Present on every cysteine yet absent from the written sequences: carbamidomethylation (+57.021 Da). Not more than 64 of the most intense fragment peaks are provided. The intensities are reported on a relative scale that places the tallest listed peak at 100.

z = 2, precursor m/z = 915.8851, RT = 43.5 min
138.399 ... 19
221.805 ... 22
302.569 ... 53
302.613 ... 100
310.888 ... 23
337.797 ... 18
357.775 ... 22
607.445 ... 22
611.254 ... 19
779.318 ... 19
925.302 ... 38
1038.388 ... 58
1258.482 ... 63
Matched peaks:
925.302  y7
1038.388  y8
1258.482  y10
First choice: TLTEQGYIMDDDCNR (weak, 60%)
Precursor neutral mass: 1829.756 Da

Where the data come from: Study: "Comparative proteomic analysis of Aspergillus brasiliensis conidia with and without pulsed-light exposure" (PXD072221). Taxonomy: Aspergillus brasiliensis CBS 101740. The peptides result from digestion with trypsin. Instrument | Q Exactive HF.